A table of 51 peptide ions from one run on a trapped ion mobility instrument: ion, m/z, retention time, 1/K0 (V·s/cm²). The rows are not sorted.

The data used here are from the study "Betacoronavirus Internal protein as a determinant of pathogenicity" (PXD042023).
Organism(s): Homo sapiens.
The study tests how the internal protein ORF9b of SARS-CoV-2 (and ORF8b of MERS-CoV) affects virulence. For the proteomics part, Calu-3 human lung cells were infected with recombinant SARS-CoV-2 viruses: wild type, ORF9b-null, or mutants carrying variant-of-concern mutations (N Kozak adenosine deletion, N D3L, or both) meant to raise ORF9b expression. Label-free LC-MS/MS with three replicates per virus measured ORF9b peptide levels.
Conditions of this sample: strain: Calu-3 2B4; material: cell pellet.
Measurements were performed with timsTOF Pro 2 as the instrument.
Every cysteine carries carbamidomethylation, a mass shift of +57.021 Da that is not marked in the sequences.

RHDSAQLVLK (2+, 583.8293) RT 12.2 min; 1/K0 = 0.898
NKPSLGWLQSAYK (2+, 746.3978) RT 34.1 min; 1/K0 = 1.008
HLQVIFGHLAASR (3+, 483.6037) RT 30.1 min; 1/K0 = 0.812
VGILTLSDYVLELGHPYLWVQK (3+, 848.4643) RT 56.5 min; 1/K0 = 1.027
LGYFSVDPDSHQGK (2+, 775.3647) RT 29.1 min; 1/K0 = 1.034
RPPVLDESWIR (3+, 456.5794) RT 35.2 min; 1/K0 = 0.736
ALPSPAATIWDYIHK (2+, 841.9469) RT 47.7 min; 1/K0 = 1.161
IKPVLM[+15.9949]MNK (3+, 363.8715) RT 19.6 min; 1/K0 = 0.732
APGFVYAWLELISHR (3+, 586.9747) RT 54.8 min; 1/K0 = 0.828
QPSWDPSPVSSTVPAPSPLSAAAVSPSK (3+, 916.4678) RT 43.9 min; 1/K0 = 1.027
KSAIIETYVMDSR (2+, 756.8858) RT 30.8 min; 1/K0 = 1.026
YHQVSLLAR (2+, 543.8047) RT 20.6 min; 1/K0 = 0.873
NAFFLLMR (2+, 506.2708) RT 46.7 min; 1/K0 = 0.847
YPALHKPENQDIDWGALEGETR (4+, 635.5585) RT 36.6 min; 1/K0 = 0.891
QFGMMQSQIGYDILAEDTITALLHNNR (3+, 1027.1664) RT 55.3 min; 1/K0 = 1.201
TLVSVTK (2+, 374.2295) RT 16.7 min; 1/K0 = 0.725
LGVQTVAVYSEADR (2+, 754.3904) RT 33.8 min; 1/K0 = 1.008
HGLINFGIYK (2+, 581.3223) RT 35.8 min; 1/K0 = 0.916
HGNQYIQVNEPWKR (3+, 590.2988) RT 25.4 min; 1/K0 = 0.860
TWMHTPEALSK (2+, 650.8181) RT 26.0 min; 1/K0 = 0.934
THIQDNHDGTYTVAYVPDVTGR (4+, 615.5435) RT 31.7 min; 1/K0 = 0.907
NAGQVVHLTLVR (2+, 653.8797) RT 29.2 min; 1/K0 = 0.975
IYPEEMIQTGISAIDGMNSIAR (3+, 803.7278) RT 53.8 min; 1/K0 = 1.046
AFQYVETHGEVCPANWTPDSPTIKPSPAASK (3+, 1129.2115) RT 37.3 min; 1/K0 = 1.103
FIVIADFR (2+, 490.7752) RT 42.6 min; 1/K0 = 0.829
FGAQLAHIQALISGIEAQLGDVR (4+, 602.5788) RT 56.0 min; 1/K0 = 0.931
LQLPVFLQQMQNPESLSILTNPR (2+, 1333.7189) RT 55.0 min; 1/K0 = 1.349
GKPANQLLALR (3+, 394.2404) RT 24.6 min; 1/K0 = 0.733
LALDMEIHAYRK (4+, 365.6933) RT 29.4 min; 1/K0 = 0.713
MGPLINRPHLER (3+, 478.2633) RT 22.4 min; 1/K0 = 0.812
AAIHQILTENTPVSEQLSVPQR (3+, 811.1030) RT 38.1 min; 1/K0 = 0.983
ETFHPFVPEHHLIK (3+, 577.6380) RT 27.2 min; 1/K0 = 0.824
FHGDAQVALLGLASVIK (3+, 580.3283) RT 47.8 min; 1/K0 = 0.913
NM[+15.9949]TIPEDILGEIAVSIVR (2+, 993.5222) RT 56.9 min; 1/K0 = 1.175
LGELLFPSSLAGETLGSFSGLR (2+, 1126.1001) RT 55.1 min; 1/K0 = 1.244
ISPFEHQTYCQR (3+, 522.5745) RT 20.8 min; 1/K0 = 0.787
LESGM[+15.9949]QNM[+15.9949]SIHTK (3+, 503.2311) RT 10.2 min; 1/K0 = 0.776
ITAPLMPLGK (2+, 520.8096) RT 37.9 min; 1/K0 = 0.847
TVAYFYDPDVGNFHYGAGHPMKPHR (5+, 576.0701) RT 32.8 min; 1/K0 = 0.888
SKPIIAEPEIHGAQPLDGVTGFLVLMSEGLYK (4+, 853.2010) RT 55.3 min; 1/K0 = 0.928
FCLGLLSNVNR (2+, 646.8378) RT 42.9 min; 1/K0 = 0.952
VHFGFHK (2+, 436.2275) RT 12.8 min; 1/K0 = 0.776
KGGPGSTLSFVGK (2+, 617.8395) RT 22.6 min; 1/K0 = 0.908
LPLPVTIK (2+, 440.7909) RT 39.2 min; 1/K0 = 0.806
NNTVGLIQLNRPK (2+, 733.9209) RT 27.8 min; 1/K0 = 1.043
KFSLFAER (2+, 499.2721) RT 27.7 min; 1/K0 = 0.845
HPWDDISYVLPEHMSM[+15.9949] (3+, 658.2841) RT 45.4 min; 1/K0 = 0.836
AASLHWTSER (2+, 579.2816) RT 17.0 min; 1/K0 = 0.892
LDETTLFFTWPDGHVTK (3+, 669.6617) RT 47.3 min; 1/K0 = 0.860
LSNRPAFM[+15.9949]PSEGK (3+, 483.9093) RT 16.1 min; 1/K0 = 0.793
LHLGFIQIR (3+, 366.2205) RT 40.4 min; 1/K0 = 0.729